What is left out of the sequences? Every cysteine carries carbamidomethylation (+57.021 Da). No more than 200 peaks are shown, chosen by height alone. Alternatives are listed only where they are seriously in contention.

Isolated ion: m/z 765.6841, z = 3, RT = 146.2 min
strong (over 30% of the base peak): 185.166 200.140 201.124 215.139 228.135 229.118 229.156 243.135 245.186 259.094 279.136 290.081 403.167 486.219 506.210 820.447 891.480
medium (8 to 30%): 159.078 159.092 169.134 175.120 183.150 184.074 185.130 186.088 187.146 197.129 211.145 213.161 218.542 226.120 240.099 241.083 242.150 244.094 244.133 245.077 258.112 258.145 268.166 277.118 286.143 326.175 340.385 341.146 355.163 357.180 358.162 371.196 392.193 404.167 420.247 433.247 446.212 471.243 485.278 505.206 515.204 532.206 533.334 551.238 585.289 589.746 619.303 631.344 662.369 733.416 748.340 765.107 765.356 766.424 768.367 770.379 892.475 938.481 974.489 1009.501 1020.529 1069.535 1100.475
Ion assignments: y2-NH3 229.156; b2 290.081; LED internal 358.162; LEQ internal 371.196; b3 403.167; b3 13C 404.167; y4 420.247; QLED internal 486.219; b4 532.206; y5 533.334; y6 662.369; y7 733.416; y8 820.447; y9 891.480; y10 1020.529
Plausible peptides:
1. (+43.01)-DMLEQLEDEEEASAELSSVK [fairly confident, 85%]
PTMs: carbamylation on the N-terminus | Calculated monoisotopic mass: 2294.0108 Da | Explained intensity: 27% | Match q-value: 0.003 | Source protein: Myosin motor domain-containing protein (NEMVEDRAFT_v1g60683, A7RUF8) | Location: 203-222 | Measured neutral mass: 2294.030 Da

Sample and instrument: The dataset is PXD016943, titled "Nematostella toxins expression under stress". The specimen is from Nematostella vectensis. Recorded for this sample: material: whole polyps (3 females pooled); strain: North Carolina population; treatment: control (20 °C, normal conditions). Protein digestion was performed with trypsin. Fragment spectra were generated by HCD and measured on Q Exactive.